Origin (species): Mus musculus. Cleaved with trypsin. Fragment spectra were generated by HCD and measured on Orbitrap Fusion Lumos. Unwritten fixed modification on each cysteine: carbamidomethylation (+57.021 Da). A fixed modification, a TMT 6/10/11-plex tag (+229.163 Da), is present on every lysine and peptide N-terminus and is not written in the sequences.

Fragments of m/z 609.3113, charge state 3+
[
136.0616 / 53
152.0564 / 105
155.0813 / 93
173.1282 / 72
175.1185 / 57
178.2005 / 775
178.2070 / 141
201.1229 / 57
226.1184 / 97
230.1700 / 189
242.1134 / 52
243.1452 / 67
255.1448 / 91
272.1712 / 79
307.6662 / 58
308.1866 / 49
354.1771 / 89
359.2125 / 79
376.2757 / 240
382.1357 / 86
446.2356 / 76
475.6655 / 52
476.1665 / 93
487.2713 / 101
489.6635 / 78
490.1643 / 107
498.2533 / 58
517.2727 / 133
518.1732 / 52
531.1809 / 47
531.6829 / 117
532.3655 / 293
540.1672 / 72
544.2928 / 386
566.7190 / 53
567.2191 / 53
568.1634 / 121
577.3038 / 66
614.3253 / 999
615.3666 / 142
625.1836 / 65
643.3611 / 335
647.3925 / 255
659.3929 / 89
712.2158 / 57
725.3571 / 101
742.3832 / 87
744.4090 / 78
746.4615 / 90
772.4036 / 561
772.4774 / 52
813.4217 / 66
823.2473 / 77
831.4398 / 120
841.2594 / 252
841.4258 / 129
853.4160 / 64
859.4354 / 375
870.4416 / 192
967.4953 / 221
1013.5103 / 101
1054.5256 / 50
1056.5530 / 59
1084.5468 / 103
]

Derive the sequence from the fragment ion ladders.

The neutral mass is 1824.912 Da for the 3+ precursor at m/z 609.3113.

y ladder, starting at 19.018 for water plus a proton, read from the C-terminus:
y1 175.1185: +156.1007 = R
y2 272.1712: +97.0527 = P
y4 446.2356: +174.0644 = a gap consistent with S + S
y5 517.2727: +71.0371 = A
y6 614.3253: +97.0526 = P
y7 742.3832: +128.0579 = Q
y8 813.4217: +71.0385 = A
y9 870.4416: +57.0199 = G
y10 967.4953: +97.0537 = P
y11 1054.5256: +87.0303 = S
End of the y ladder to MH+: 771.39 = a gap that this step does not resolve

b series, N-terminal end first, starting from the mass of a proton (1.007):
b1 359.2125: +358.2052 = E with the terminal +229.16
b2 487.2713: +128.0588 = Q
b3 544.2928: +57.0215 = G
b4 643.3611: +99.0683 = V
b5 772.4036: +129.0425 = E
b6 859.4354: +87.0318 = S
b8 1013.5103: +154.0749 = possibly G + P
b9 1084.5468: +71.0365 = A

These singly charged ions give only part of the sequence: EQGVESPGAQPA<174.0644>PR.

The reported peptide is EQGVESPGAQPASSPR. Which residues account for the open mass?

SS accounts for the 174.0644 gap (calc. 174.064).
The whole peptide comes to 1824.917 Da, against 1824.912 measured.

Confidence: very strong
Peak assignments: y1 (175.1185) | y2 (272.1712) | y4 (446.2356) | y5 (517.2727) | y6 (614.3253) | y6 2+ (307.6662) | y7 (742.3832) | y8 (813.4217) | y9 (870.4416) | y10 (967.4953) | y11 (1054.5256) | b1 (359.2125) | b2 (487.2713) | b3 (544.2928) | b4 (643.3611) | b5 (772.4036) | b6 (859.4354) | b8 (1013.5103) | b9 (1084.5468) | y2-NH3 (255.1448) | y7-NH3 (725.3571) | y9-NH3 (853.4160) | b6-H2O (841.4258) | a4 (615.3666) | a5 (744.4090) | a6 (831.4398) | a9 (1056.5530) | internal PG (155.0813) | internal QP (226.1184) | internal SPG (242.1134) | internal PGAQ (354.1771) | intact tag (230.1700)